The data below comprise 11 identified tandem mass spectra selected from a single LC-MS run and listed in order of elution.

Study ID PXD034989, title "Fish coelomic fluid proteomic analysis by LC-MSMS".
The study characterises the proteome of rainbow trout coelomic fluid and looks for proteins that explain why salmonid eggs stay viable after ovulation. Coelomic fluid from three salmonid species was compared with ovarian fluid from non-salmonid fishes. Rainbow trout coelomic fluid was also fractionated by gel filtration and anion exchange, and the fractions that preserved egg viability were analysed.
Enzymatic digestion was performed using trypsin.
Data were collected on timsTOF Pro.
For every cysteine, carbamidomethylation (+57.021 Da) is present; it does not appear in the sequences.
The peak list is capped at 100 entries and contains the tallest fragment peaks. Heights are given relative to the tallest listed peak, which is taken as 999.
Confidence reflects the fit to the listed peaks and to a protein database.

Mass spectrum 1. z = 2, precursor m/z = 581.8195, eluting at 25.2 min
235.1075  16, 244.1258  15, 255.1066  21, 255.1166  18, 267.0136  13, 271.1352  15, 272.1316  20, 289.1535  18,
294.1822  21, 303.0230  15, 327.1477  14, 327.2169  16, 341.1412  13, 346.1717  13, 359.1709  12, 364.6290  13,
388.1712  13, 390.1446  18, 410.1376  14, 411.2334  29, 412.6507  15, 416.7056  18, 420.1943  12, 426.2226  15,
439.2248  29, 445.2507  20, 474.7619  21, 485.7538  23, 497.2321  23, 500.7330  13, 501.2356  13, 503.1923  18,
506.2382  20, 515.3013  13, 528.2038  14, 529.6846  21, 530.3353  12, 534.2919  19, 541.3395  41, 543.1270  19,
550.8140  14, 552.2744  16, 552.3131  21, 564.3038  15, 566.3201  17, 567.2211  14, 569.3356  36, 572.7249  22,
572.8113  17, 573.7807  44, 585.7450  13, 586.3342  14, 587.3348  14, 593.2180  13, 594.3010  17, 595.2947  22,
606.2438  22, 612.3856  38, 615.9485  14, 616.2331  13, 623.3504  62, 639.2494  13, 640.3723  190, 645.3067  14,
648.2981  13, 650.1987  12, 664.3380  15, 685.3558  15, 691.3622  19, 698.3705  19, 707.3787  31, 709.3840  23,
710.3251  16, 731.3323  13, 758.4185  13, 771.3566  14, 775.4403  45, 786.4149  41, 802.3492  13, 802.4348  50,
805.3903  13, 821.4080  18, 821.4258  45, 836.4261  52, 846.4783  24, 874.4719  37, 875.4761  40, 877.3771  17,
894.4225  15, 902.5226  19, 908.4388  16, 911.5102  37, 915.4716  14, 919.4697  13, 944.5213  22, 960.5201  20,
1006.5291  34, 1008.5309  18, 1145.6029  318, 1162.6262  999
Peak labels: y5 = 594.3010 | y6 = 707.3787 | y7 = 836.4261 | y9 = 1006.5291 | b3 = 327.2169 | b5 = 569.3356 | b6 = 640.3723 | b8 = 874.4719 | y2-NH3 = 272.1316 | y4-NH3 = 506.2382 | b4-NH3 = 439.2248 | b5-NH3 = 552.3131 | b6-NH3 = 623.3504 | b7-NH3 = 786.4149 | b9-H2O²⁺ = 485.7538 | a5 = 541.3395 | a8 = 846.4783 | prec-H2O²⁺ = 572.8113 | prec = 1162.6262 | b8 isotope = 875.4761
Match: RGIELAYANR (prob. 0.99)
Elemental formula: C50H83N17O15; Explained intensity: 50%; Bonds covered: 6 of 9; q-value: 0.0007; Precursor neutral mass: 1161.624 Da

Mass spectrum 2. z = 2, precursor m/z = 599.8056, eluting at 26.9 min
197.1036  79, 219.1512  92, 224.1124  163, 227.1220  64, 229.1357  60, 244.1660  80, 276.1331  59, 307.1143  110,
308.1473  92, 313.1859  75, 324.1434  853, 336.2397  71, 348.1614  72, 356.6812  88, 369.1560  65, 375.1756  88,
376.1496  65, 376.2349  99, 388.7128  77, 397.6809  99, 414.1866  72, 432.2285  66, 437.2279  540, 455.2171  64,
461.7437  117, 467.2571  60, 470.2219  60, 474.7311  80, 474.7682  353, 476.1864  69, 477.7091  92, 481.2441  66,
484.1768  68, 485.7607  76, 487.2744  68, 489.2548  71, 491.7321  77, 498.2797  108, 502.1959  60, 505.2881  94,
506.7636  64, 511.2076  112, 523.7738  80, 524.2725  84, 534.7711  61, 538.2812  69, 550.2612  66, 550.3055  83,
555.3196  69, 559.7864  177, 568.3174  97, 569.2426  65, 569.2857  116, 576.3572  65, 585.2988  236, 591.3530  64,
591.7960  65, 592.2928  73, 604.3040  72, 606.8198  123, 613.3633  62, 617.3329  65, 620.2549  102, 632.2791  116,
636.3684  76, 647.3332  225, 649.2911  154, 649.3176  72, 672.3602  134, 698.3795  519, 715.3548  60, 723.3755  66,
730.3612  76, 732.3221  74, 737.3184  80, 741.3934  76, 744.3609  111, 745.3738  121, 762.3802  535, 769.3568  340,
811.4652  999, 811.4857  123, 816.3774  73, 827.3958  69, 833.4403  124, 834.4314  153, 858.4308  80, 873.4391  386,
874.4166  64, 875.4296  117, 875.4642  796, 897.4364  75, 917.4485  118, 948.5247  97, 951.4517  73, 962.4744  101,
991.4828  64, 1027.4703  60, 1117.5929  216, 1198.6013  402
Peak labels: y2 = 244.1660 | y6 = 649.2911 | y7 = 762.3802 | y8 = 875.4642 | y9²⁺ = 506.7636 | b2 = 324.1434 | b3 = 437.2279 | b4 = 550.3055 | y3-H2O = 313.1859 | y6-CH4SO = 585.2988 | y6-NH3 = 632.2791 | y7-CH4SO = 698.3795 | y7-H2O = 744.3609 | y8-CH4SO = 811.4652 | y8-NH3 = 858.4308 | y9-CH4SO = 948.5247 | y9-CH4SO²⁺ = 474.7682 | b5-NH3 = 647.3332 | b6-NH3²⁺ = 397.6809 | prec = 1198.6013
Match: WHLINM(ox)GSPK (prob. 0.98)
Elemental formula: C54H83N15O14S; Explained intensity: 46%; Bonds covered: 5 of 9; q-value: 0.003; Precursor neutral mass: 1197.597 Da

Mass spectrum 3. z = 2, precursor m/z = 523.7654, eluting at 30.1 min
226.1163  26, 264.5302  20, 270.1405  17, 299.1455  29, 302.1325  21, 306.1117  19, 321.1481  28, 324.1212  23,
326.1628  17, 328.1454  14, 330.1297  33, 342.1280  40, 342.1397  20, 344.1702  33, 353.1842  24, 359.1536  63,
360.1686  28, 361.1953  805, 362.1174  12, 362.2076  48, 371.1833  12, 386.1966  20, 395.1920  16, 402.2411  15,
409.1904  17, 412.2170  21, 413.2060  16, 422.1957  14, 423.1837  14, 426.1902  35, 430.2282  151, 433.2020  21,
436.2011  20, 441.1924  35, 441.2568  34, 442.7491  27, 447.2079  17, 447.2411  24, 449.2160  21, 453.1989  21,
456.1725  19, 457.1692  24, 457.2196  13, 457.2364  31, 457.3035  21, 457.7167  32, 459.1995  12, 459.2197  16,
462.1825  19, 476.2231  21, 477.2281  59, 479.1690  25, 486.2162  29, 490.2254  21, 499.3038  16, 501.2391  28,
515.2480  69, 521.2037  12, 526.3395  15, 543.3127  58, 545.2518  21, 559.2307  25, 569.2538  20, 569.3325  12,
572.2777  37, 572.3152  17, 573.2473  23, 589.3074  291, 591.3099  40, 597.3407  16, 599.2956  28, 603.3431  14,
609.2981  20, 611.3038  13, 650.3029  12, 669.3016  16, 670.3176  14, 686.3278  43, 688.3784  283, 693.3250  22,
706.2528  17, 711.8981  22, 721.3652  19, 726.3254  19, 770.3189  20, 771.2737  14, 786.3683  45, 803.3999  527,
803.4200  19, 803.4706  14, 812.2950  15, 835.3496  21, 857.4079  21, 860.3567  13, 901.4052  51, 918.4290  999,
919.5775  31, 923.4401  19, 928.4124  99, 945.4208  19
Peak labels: y2 = 361.1953 | y3 = 476.2231 | y4 = 589.3074 | y5 = 688.3784 | y6 = 803.3999 | y7 = 918.4290 | b3 = 359.1536 | b6 = 686.3278 | y2-NH3 = 344.1702 | y3-NH3 = 459.1995 | y4-NH3 = 572.2777 | y6-NH3 = 786.3683 | y7-NH3 = 901.4052 | b2-H2O = 226.1163 | b3-NH3 = 342.1280 | b4-NH3 = 441.1924 | b6-NH3 = 669.3016 | prec-NH3²⁺ = 515.2480 | internal-DDV = 330.1297
Match: KDDVIDWR (prob. 0.99)
Elemental formula: C46H71N13O15; Explained intensity: 64%; Bonds covered: 6 of 7; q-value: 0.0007; Precursor neutral mass: 1045.516 Da

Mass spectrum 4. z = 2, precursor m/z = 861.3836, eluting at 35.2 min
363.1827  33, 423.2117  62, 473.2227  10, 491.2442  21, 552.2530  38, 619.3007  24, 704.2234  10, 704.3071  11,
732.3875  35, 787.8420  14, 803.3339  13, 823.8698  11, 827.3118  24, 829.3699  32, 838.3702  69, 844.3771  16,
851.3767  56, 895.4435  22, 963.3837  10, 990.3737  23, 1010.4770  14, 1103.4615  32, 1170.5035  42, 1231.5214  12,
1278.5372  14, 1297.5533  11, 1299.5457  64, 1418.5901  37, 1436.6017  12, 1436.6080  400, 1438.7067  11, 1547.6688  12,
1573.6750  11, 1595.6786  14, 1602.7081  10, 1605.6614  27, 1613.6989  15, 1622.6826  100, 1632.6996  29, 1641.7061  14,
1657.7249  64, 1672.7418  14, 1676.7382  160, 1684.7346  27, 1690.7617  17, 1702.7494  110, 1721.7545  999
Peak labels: y3 = 363.1827 | y4 = 491.2442 | y5 = 619.3007 | y6 = 732.3875 | y7 = 895.4435 | y8 = 1010.4770 | y9 = 1170.5035 | y10 = 1299.5457 | y11 = 1436.6080 | y12 = 1622.6826 | b3 = 423.2117 | b4 = 552.2530 | b6 = 827.3118 | b7 = 990.3737 | b8 = 1103.4615 | b9 = 1231.5214 | y11-H2O = 1418.5901 | y12-NH3 = 1605.6614 | y12-NH3²⁺ = 803.3339 | prec = 1721.7545
Match: VWHECDYLQQTDK (prob. 0.99)
Elemental formula: C75H108N20O25S; Explained intensity: 72%; Bonds covered: 10 of 12; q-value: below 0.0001; Precursor neutral mass: 1720.753 Da

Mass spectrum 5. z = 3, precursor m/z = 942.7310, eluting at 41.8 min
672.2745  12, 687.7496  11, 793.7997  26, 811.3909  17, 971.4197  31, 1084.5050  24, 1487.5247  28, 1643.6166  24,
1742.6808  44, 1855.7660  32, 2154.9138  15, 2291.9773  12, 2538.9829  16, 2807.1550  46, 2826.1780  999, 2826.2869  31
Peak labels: y7 = 811.3909 | y8 = 971.4197 | y9 = 1084.5050 | y19 = 2154.9138 | y20 = 2291.9773 | b6 = 672.2745 | b13 = 1487.5247 | b14²⁺ = 793.7997 | b15 = 1643.6166 | b16 = 1742.6808 | b17 = 1855.7660 | b23 = 2538.9829 | prec = 2826.1780
Match: TSSQMHSCSHDNDVGVICSGYTDLR (prob. 0.90)
Elemental formula: C112H176N36O44S3; Explained intensity: 94%; Bonds covered: 9 of 24; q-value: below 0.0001; Protein match: SRCR domain-containing protein (A0A8C1VBU6); Precursor neutral mass: 2825.171 Da

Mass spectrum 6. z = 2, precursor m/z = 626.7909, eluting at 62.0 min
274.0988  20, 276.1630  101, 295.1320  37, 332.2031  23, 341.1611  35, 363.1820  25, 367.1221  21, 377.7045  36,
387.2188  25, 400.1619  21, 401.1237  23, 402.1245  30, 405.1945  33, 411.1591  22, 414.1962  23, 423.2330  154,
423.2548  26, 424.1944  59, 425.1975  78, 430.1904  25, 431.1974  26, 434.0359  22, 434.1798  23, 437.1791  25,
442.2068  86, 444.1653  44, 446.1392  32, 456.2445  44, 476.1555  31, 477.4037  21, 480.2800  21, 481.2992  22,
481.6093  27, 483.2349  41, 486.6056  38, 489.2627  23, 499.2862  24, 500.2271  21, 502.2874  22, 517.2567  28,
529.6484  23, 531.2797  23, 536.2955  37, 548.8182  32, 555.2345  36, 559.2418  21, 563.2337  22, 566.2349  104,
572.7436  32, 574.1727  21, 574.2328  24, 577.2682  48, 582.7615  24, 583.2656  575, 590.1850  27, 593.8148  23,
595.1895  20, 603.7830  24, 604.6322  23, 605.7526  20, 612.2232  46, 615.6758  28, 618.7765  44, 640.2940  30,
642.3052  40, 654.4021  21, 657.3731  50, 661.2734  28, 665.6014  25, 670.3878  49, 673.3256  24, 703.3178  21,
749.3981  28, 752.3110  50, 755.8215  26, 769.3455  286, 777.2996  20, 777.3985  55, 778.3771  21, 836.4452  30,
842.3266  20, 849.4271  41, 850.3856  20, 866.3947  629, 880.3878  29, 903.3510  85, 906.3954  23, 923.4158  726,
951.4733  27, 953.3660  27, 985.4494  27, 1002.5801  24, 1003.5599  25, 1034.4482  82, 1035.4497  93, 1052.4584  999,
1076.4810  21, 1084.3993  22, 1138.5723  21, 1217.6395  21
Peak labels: y2 = 276.1630 | y3 = 423.2330 | y4 = 583.2656 | y5 = 769.3455 | y6 = 866.3947 | y7 = 923.4158 | y8 = 1052.4584 | y4-NH3 = 566.2349 | y5-NH3 = 752.3110 | y7-NH3 = 906.3954 | y8-H2O = 1034.4482 | internal-GPW = 341.1611 | internal-PWC = 444.1653 | y8-H2O isotope = 1035.4497
Match: SIEGPWCFTR (prob. 0.99)
Elemental formula: C56H81N15O16S; Explained intensity: 60%; Bonds covered: 7 of 9; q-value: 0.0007; Precursor neutral mass: 1251.567 Da

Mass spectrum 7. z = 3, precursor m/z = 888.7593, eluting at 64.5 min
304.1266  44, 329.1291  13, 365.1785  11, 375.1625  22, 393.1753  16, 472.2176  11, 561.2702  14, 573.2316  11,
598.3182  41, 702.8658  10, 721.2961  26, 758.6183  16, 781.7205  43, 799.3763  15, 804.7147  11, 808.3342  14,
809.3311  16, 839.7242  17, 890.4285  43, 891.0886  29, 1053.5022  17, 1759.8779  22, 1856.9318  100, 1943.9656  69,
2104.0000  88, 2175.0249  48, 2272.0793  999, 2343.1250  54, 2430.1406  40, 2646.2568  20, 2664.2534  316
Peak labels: y6 = 598.3182 | y15 = 1759.8779 | y16 = 1856.9318 | y17 = 1943.9656 | y18 = 2104.0000 | y19 = 2175.0249 | y20 = 2272.0793 | y21 = 2343.1250 | y22 = 2430.1406 | b4 = 393.1753 | b6 = 561.2702 | b7 = 721.2961 | b8 = 808.3342 | b3-H2O = 304.1266 | b4-H2O = 375.1625 | b5-H2O = 472.2176 | a4 = 365.1785 | prec = 2664.2534 | internal-PAC = 329.1291
Match: FSSAPACSPPCVSWYLQKPGEAPK (prob. 0.90)
Elemental formula: C120H178N30O35S2; Explained intensity: 89%; Bonds covered: 9 of 23; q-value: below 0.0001; Protein match: Ig-like domain-containing protein (A0A8C1QYU3); Precursor neutral mass: 2663.256 Da

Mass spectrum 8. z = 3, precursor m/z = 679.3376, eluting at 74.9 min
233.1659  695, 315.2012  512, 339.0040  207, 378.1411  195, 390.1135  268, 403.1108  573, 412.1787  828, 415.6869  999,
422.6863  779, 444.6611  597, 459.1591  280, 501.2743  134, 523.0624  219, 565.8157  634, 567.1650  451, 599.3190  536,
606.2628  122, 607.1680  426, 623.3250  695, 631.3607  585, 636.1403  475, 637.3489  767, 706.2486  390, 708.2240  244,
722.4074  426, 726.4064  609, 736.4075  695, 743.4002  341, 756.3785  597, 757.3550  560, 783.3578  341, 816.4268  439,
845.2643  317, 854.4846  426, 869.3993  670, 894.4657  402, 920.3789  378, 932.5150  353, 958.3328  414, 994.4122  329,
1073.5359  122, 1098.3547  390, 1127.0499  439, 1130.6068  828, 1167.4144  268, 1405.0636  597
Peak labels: y3 = 315.2012 | y5 = 501.2743 | y7 = 726.4064 | y8 = 854.4846 | y10 = 1130.6068 | y10²⁺ = 565.8157 | b4 = 403.1108
Match: DGDDGIFWYLQKPGEAPK (prob. 0.90)
Elemental formula: C94H134N22O29; Explained intensity: 17%; Bonds covered: 6 of 17; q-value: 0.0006; Protein match: Ig-like domain-containing protein (A0A8C2JT24); Precursor neutral mass: 2034.991 Da

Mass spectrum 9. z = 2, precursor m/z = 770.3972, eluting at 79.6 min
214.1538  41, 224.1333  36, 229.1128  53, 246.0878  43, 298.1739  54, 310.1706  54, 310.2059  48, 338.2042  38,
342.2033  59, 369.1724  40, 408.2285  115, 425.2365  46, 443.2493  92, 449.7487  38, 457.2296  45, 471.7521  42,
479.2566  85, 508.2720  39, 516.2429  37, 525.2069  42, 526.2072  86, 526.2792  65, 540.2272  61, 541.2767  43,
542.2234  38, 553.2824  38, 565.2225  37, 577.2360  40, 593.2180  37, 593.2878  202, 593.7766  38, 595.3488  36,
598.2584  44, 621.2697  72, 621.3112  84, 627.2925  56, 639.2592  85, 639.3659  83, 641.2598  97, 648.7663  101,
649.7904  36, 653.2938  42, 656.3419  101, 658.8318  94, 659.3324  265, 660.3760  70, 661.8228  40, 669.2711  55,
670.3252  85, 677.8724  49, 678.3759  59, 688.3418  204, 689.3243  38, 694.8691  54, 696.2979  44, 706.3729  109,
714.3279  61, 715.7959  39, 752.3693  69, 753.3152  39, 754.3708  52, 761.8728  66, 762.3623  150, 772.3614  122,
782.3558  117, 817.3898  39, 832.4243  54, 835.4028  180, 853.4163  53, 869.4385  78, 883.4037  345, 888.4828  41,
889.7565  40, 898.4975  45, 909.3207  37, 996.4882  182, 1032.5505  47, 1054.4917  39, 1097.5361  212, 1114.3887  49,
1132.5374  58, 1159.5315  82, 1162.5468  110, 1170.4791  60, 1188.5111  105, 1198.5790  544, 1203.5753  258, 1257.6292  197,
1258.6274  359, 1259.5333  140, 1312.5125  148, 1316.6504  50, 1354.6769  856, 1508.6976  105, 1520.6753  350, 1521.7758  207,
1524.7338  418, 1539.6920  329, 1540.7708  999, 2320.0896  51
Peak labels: y4 = 540.2272 | y5 = 669.2711 | y6 = 782.3558 | y7 = 883.4037 | y8 = 996.4882 | y9 = 1097.5361 | y10 = 1198.5790 | y11²⁺ = 656.3419 | b3 = 342.2033 | b4 = 443.2493 | b4-H2O = 425.2365 | b6-H2O = 639.3659 | prec-NH3²⁺ = 761.8728
Match: DLITTLTLEDDYK (prob. 0.99)
Elemental formula: C68H110N14O26; Explained intensity: 17%; Bonds covered: 8 of 12; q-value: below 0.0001; Precursor neutral mass: 1538.780 Da

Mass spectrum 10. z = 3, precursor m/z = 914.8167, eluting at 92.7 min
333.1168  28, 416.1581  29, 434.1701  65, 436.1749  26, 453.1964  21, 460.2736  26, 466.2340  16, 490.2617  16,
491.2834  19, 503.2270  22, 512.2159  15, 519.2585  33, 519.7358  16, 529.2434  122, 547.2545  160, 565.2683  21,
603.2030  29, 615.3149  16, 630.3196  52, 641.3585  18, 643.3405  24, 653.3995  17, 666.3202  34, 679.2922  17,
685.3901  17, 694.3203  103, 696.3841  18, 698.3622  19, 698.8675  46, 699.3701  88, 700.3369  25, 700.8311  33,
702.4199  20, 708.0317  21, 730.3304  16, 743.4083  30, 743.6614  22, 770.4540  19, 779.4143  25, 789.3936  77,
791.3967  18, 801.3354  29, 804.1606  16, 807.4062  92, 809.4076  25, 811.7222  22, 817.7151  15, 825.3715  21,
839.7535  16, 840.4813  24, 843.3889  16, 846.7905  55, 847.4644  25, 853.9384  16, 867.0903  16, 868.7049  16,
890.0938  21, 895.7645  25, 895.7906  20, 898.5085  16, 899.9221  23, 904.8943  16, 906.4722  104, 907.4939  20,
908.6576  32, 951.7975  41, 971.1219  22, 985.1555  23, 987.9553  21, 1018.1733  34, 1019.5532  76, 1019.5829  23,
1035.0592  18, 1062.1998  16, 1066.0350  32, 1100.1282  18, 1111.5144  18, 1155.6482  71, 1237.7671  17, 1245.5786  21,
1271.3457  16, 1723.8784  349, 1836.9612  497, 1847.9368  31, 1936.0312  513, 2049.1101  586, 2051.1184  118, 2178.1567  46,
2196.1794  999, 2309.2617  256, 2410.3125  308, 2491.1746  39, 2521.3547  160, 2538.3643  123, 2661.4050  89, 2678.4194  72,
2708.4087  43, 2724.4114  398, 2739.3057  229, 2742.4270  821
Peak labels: y5 = 491.2834 | y13²⁺ = 698.8675 | y16 = 1723.8784 | y17 = 1836.9612 | y18 = 1936.0312 | y19 = 2049.1101 | y20 = 2196.1794 | y21 = 2309.2617 | y22 = 2410.3125 | y23 = 2538.3643 | y23³⁺ = 846.7905 | b4 = 434.1701 | b5 = 547.2545 | b6 = 694.3203 | b7 = 807.4062 | b8 = 906.4722 | b9 = 1019.5532 | y20-H2O = 2178.1567 | y23-NH3 = 2521.3547 | b4-H2O = 416.1581 | b5-H2O = 529.2434 | b6-CH4SO = 630.3196 | b7-CH4SO = 743.4083 | b7-H2O = 789.3936 | a5 = 519.2585 | a7 = 779.4143 | prec = 2742.4270 | internal-QTLF = 490.2617
Match: GM(ox)QTLFLVLNNVCDHPLGLISGTVK (prob. 0.90)
Elemental formula: C121H200N32O36S2; Explained intensity: 70%; Bonds covered: 10 of 24; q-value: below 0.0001; Precursor neutral mass: 2741.428 Da

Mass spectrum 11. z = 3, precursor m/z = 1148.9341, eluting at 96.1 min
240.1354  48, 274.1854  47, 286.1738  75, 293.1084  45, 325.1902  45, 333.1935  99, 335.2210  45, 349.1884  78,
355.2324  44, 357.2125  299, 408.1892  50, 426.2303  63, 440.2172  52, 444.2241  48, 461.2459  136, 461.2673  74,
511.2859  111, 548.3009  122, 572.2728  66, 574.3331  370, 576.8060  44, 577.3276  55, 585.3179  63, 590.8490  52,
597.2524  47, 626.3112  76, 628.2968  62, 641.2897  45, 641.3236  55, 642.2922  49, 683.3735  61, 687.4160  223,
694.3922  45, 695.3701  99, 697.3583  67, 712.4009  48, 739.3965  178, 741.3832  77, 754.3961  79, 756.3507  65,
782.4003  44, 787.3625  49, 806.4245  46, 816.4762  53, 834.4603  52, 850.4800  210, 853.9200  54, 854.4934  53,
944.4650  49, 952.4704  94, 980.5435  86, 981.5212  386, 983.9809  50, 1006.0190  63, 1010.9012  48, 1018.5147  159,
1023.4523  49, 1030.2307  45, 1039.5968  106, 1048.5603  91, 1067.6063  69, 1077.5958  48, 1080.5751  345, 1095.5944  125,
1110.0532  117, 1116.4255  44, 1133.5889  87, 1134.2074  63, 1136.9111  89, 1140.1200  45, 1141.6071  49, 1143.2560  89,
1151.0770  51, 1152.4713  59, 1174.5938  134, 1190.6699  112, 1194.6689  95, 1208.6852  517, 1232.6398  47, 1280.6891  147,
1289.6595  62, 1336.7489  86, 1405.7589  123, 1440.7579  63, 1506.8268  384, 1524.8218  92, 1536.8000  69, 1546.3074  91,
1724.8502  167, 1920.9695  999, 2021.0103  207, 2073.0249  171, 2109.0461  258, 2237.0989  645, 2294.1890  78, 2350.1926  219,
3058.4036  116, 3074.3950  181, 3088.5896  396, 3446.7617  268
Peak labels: y2 = 333.1935 | y3 = 461.2459 | y4 = 574.3331 | y5 = 687.4160 | y6 = 850.4800 | y8 = 1080.5751 | y10 = 1280.6891 | y13²⁺ = 741.3832 | y15 = 1724.8502 | y17 = 1920.9695 | y19 = 2109.0461 | y20 = 2237.0989 | y21 = 2350.1926 | y29 = 3088.5896 | b3 = 286.1738 | b4 = 357.2125 | b6 = 511.2859 | b8 = 695.3701 | b9 = 782.4003 | b12 = 1095.5944 | b13 = 1208.6852 | b14 = 1336.7489 | b16 = 1524.8218 | y3-NH3 = 444.2241 | y15-H2O²⁺ = 853.9200 | y17-NH3²⁺ = 952.4704 | y20-H2O²⁺ = 1110.0532 | b12-H2O = 1077.5958 | b13-H2O = 1190.6699 | b15-H2O = 1405.7589 | b16-H2O = 1506.8268 | a12 = 1067.6063 | prec-NH3³⁺ = 1143.2560 | internal-LIQ = 355.2324 | internal-TPVQ = 426.2303
Match: VSVAPGPSSSLLIQSTPVQDGGSSITEYILQWK (prob. 0.99)
Elemental formula: C154H246N38O51; Explained intensity: 57%; Bonds covered: 18 of 32; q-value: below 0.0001; Protein match: Neural cell adhesion molecule 3 (A0A8C2IL51); Precursor neutral mass: 3443.780 Da